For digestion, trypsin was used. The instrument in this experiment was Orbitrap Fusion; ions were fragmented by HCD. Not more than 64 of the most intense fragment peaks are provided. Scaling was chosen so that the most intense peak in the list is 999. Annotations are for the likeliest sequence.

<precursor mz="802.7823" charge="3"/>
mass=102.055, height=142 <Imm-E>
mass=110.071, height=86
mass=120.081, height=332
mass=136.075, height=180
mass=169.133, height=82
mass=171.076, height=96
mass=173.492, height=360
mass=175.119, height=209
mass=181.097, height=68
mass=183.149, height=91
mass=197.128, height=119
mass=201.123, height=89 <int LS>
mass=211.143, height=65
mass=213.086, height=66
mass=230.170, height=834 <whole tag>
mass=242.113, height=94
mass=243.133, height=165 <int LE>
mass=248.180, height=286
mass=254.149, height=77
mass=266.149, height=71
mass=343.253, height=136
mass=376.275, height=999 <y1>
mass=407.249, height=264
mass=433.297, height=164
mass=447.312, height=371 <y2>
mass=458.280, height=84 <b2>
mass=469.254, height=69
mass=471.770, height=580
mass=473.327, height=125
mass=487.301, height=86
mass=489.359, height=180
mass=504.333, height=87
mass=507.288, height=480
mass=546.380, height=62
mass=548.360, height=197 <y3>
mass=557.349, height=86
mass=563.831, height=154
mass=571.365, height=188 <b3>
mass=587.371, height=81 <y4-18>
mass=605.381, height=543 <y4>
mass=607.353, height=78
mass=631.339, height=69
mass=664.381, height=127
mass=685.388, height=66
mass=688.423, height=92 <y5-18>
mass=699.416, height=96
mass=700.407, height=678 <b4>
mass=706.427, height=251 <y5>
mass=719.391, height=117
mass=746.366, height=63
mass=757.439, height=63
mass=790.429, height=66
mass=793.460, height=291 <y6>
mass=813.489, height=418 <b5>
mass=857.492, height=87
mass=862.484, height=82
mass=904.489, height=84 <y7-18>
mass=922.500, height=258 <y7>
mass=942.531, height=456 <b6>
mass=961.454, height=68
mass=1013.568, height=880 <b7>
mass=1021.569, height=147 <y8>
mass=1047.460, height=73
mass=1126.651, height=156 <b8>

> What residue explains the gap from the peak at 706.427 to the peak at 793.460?
The separation is 87.033, consistent with serine (S) at residue mass 87.032.

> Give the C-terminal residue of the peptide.
Lysine [K].

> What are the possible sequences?
(+229.16)-DLLELEALSTAVESTGTAK(+229.16)
Conf.: 98%

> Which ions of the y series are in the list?
y1, y2, y3, y4, y5, y6, y7 and y8.